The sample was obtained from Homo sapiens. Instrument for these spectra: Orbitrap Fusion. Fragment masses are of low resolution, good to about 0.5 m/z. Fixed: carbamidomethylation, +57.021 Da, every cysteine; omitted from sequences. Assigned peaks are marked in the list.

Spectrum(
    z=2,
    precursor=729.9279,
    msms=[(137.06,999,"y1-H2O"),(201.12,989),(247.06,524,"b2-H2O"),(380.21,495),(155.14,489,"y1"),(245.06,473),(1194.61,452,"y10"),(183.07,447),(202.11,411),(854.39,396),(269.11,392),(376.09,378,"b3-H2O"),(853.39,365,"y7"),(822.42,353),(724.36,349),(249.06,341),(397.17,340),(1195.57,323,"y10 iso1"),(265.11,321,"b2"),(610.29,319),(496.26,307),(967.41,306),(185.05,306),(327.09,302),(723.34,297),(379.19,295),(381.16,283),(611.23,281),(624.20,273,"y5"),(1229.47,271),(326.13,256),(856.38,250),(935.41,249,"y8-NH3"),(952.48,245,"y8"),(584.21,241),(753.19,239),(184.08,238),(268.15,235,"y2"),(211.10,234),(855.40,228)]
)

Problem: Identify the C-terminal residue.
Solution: Lysine, K.

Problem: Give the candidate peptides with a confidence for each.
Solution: K[Label:13C(6)15N(2)]QELVTQNELLK[Label:13C(6)15N(2)]
Match confidence: high

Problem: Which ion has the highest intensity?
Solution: At m/z 137.06 the ion is y1-H2O, which denotes the last residue (K), charge 1+ after loss of water.

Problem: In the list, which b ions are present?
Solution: b2.

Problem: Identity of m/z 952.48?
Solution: Peak m/z 952.48 -> y8: the last 8 residues (VTQNELLK), charge 1+.

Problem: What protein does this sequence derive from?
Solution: TNFAIP3-interacting protein 1 (TNIP1, Q15025), residues 452 to 463.